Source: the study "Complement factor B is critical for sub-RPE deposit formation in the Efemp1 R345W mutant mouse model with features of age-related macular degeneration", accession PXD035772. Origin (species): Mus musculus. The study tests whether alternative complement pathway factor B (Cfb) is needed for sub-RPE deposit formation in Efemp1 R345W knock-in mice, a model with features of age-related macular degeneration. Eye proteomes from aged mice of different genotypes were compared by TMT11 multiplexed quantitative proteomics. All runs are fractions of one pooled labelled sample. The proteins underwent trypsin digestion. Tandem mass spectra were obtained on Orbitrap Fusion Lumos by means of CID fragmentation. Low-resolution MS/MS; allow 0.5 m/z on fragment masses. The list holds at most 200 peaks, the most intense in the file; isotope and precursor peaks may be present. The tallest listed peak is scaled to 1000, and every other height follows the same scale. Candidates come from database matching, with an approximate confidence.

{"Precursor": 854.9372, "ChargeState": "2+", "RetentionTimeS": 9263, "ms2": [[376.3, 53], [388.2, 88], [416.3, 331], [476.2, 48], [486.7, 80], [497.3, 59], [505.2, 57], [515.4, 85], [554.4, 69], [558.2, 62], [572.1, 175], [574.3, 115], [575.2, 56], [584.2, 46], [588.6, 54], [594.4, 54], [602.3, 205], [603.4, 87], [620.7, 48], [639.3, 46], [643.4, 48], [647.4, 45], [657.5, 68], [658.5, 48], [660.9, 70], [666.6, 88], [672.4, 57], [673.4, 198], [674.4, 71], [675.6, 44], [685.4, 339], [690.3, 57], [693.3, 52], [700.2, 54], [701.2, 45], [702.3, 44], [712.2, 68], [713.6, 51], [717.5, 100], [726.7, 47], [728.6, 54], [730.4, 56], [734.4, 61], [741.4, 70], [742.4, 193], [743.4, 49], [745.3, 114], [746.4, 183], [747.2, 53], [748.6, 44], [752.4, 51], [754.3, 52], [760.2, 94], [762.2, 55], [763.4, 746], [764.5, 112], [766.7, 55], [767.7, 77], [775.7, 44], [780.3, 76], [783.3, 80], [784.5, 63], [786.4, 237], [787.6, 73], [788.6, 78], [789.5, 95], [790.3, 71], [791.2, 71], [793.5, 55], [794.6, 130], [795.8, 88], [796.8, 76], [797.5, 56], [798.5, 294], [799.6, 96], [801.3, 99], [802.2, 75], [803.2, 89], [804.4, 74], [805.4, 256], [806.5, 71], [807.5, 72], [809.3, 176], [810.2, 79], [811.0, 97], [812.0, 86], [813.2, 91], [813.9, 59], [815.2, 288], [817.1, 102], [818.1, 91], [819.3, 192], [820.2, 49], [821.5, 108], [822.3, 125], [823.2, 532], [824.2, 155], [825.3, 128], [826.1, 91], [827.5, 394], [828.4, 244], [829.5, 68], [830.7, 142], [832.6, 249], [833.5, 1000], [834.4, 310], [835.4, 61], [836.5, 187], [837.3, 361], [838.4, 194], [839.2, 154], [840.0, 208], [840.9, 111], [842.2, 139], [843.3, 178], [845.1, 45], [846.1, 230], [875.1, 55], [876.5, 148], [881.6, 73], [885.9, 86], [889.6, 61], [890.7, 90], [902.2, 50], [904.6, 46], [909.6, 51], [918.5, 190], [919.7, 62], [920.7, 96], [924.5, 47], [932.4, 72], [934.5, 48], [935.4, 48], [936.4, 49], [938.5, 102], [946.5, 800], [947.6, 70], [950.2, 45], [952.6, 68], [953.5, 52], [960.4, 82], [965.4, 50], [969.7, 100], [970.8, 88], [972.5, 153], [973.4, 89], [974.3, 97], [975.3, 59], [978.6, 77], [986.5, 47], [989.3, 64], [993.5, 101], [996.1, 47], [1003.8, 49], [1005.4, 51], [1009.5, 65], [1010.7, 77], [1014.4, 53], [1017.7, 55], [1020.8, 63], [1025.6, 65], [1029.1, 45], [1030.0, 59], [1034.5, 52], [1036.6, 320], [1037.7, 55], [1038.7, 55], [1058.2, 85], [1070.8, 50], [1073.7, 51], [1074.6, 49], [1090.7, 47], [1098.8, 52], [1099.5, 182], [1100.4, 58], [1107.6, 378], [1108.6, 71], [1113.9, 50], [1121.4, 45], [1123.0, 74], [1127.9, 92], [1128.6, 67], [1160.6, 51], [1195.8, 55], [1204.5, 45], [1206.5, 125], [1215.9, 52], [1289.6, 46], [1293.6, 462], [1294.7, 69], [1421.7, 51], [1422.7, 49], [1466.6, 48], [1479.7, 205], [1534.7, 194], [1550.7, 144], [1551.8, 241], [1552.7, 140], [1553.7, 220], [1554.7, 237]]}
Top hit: (tmt)-GEWAC(cam)IPYSQLR (0.99)
Mods: a TMT 6/10/11-plex tag on the N-terminus and carbamidomethylation on C5
Calculated monoisotopic mass: 1707.8606 Da
Bond coverage: 8 of 11
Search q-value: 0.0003
Precursor neutral mass: 1707.860 Da
Annotated peaks:
a2	388.2
y3 or b2	416.3
a3	574.3
b3-H2O	584.2
b3	602.3
b3 iso1	603.4
b4	673.4
b4 iso1	674.4
y6-NH3	746.4
y6	763.4
y6 iso1	764.5
a5	805.4
b5	833.5
b5 iso1	834.4
prec-H2O^2+	846.1
y7	876.5
a6	918.5
b6	946.5
b6 iso1	947.6
b7-H2O	1025.6
y8	1036.6
y8 iso1	1037.7
y9	1107.6
y9 iso1	1108.6
b8	1206.5
y10	1293.6
y10 iso1	1294.7
b10	1421.7
b11	1534.7